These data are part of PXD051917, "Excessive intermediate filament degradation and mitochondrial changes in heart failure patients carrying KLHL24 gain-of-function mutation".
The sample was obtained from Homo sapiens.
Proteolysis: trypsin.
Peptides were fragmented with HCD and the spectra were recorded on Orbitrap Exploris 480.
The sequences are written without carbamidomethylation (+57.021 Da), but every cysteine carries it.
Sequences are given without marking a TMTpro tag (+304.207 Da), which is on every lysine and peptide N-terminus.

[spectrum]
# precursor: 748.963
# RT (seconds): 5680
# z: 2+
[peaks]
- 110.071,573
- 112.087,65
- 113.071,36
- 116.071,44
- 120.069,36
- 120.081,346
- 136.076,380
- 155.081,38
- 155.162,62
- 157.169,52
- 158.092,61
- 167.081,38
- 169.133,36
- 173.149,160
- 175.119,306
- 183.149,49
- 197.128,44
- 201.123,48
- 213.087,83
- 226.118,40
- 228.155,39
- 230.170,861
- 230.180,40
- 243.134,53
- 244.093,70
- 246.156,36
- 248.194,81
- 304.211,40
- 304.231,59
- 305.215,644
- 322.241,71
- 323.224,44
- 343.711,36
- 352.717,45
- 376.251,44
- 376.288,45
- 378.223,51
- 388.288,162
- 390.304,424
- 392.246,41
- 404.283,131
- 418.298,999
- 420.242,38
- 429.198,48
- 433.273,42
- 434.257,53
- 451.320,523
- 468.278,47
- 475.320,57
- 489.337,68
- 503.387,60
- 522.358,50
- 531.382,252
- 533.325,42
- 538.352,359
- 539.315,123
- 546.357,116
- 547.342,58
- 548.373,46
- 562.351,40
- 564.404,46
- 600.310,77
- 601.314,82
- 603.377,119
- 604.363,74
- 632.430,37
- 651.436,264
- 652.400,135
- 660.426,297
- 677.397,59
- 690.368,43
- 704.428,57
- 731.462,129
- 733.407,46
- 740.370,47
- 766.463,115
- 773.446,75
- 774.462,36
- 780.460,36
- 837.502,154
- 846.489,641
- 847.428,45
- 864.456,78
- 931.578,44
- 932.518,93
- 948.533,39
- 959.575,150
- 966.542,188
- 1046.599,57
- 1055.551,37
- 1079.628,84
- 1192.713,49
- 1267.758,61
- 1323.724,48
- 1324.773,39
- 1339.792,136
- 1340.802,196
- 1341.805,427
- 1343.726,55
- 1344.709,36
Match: LIEADISK
Match probability: 0.99
PTMs: only the fixed ones
Monoisotopic mass: 1495.9107 Da
Cleavages seen: 7 of 7
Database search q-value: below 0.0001
From protein: CDK5 regulatory subunit-associated protein 3 (CDK5RAP3, Q96JB5)
Protein positions: 485-492
Taxon: Homo sapiens
Measured neutral mass: 1495.911 Da
Identified fragments: 451.320 [y1], 538.352 [y2], 651.436 [y3], 766.463 [y4], 837.502 [y5], 966.542 [y6], 1079.628 [y7], 418.298 [b1], 531.382 [b2], 660.426 [b3], 731.462 [b4], 846.489 [b5], 959.575 [b6], 1046.599 [b7], 948.533 [y6-H2O], 390.304 [a1], 503.387 [a2], 632.430 [a3], 931.578 [a6], 429.198 [IEAD internal], 305.215 [tag ion]